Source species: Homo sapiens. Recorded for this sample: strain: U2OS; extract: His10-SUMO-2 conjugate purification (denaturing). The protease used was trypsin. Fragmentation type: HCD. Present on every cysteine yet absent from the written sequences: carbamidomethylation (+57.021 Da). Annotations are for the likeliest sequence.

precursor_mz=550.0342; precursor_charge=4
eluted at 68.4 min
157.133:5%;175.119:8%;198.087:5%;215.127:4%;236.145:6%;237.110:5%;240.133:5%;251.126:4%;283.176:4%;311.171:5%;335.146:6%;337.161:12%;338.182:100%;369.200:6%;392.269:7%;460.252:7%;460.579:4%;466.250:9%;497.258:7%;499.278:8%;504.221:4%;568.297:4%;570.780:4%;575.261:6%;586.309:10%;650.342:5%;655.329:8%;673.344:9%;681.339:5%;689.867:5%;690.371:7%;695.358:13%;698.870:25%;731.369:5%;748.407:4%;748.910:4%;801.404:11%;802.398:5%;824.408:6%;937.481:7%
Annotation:
m/z 175.119: y_1+
m/z 369.200: y_3+
m/z 497.258: y_4+
m/z 695.358: y_6+
m/z 824.408: y_7+
m/z 937.481: y_8+
m/z 650.342: y_11++
m/z 698.870: y_12++
m/z 466.250: y_12+++
m/z 499.278: b_3+
m/z 586.309: b_4+
m/z 673.344: b_5+
m/z 801.404: b_6+
m/z 689.867: y_12-H2O++
m/z 568.297: b_4-H2O+
m/z 655.329: b_5-H2O+
m/z 690.371: y_12-H2O++ isotope
Sequences that fit: {"[Carbamyl]-RWLSSQPSFKLEPTQGHR": "fairly high, 90%"}
PTMs: carbamylation on the N-terminus
Chemical formula: C97H149N31O28
Calculated mass: 2196.1188 Da
Error: -5.1 ppm
Intensity explained: 40%
Backbone bonds with an ion: 11 of 17
Protein's organism: Homo sapiens
Measured neutral mass: 2196.108 Da